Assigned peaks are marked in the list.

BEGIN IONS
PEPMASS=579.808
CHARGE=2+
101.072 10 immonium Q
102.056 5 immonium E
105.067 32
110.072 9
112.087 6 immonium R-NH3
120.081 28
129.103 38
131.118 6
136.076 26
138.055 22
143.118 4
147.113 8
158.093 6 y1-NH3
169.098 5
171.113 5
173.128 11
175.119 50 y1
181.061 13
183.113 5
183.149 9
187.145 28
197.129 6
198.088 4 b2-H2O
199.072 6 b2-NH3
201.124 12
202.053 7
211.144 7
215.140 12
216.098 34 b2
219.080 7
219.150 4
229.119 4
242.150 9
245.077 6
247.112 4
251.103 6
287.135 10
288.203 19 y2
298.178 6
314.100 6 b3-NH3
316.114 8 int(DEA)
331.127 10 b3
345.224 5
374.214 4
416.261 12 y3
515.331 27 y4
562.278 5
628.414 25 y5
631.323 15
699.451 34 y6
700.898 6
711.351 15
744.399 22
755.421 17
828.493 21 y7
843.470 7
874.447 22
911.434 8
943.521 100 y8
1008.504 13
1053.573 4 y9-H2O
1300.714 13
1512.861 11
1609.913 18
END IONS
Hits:
* SQDEALVQLR: 0.99
Modified residues: none; Molecular formula: C48H83N15O18; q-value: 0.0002; Neutral mass: 1157.601 Da; Stretches of unproven order: S1-Q2

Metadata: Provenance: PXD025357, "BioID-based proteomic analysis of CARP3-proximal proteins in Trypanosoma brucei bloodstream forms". The sample was sourced from Trypanosoma brucei. Conditions of this sample: material: cells; time: bloodstream form. Enzyme used for proteolysis: trypsin. The instrument in this experiment was Q Exactive. The peak lists were processed by MaxQuant, which moves fragments of known charge to their 1+ m/z.